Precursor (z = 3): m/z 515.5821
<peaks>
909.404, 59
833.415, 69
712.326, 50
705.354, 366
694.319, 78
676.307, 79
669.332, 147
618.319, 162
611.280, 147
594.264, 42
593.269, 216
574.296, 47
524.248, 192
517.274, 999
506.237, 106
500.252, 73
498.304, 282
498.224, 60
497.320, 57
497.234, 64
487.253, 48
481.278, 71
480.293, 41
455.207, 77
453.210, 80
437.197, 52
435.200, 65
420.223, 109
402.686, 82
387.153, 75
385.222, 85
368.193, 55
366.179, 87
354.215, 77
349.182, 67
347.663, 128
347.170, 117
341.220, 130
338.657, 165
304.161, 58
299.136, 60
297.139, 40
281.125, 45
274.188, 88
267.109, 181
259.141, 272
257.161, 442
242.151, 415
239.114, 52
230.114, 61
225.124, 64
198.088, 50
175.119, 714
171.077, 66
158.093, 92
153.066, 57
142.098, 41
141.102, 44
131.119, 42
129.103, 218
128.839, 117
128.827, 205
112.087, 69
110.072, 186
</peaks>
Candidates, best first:
#1 HEVSASTQSTPASSR - confident, 99%
Mods: none | Molecular formula: C61H101N21O26 | Calculated monoisotopic mass: 1543.7227 Da | Precursor mass error: +1.2 ppm | Bond coverage: 12 of 14 | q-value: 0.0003 | Order not shown by the fragments: H1-E2
Peak assignments: 175.119 -> y1, 349.182 -> y3, 420.223 -> y4, 517.274 -> y5, 259.141 -> y5²⁺, 618.319 -> y6, 705.354 -> y7, 833.415 -> y8, 267.109 -> b2, 366.179 -> b3, 453.210 -> b4, 524.248 -> b5, 611.280 -> b6, 712.326 -> b7, 158.093 -> y1-NH3, 500.252 -> y5-NH3, 435.200 -> b4-H2O, 506.237 -> b5-H2O, 593.269 -> b6-H2O, 297.139 -> b6-H2O²⁺, 694.319 -> b7-H2O, 347.663 -> b7-H2O²⁺, 909.404 -> b9-H2O, 455.207 -> b9-H2O²⁺, 239.114 -> a2, 230.114 -> TQ internal, 110.072 -> imm(H), 112.087 -> imm(R-NH3)

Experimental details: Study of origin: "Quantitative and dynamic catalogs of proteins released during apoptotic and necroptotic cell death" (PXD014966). Organism: Homo sapiens. Experimental condition: time: 7 h; method: label-free. Proteolytic enzyme: trypsin. Method used for fragmentation: HCD.